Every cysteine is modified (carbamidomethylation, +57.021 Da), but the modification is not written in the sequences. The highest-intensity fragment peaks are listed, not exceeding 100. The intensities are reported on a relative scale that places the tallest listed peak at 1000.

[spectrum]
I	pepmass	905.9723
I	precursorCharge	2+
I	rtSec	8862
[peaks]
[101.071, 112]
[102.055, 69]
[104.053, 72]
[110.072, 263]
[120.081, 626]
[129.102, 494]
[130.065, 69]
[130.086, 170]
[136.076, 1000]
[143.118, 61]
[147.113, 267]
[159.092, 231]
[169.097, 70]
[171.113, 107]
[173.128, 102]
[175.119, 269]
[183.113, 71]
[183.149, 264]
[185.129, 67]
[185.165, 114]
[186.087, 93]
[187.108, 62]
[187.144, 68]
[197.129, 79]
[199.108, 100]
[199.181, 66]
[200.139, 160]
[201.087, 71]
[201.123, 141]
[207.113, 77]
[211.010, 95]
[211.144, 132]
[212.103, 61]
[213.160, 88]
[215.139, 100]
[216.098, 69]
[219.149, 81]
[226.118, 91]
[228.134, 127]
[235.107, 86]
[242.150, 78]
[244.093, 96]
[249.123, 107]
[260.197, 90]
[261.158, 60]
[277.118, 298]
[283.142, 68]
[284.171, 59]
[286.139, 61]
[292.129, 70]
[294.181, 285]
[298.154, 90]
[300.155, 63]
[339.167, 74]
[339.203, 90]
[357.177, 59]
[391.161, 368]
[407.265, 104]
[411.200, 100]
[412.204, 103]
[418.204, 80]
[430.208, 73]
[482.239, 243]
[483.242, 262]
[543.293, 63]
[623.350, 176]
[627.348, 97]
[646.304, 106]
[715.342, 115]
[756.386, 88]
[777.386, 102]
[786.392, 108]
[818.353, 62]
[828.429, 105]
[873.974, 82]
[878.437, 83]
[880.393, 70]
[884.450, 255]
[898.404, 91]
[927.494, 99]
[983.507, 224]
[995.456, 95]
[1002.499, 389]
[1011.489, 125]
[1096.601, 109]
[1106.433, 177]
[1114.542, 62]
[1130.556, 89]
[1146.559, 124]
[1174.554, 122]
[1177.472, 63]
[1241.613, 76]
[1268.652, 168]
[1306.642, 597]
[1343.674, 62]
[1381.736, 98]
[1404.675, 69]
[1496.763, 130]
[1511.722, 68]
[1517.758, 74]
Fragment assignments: 102.055: immonium E, 120.081: immonium F, 129.102: y1-H2O, 130.086: y1-NH3, 136.076: immonium Y, 147.113: y1, 159.092: immonium W, 228.134: internal-VGA, 286.139: internal-DLG, 294.181: y2, 298.154: b2-NH3, 357.177: internal-VGAE, 407.265: y3, 430.208: b3, 543.293: b4, 627.348: y5, 715.342: b6, 756.386: y6, 828.429: b7, 884.450: y8, 927.494: b8, 1096.601: y10, 1241.613: b12, 1268.652: y12, 1381.736: y13, 1404.675: b13, 1496.763: y14, 1517.758: b14
Peptide: KWDLGDIVGAEGYLFK (very strong, 99%)
Modified residues: none
Formula: C86H127N19O24
Monoisotopic mass: 1809.9301 Da
Explained intensity: 37%
Backbone bonds with an ion: 12 of 15
Precursor neutral mass: 1809.930 Da
Order not fixed by the main ion series: K1-W2, G5-D6, G9-A10

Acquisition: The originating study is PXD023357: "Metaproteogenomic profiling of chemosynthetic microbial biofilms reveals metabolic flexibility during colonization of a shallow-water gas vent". Proteins were cut into peptides with trypsin.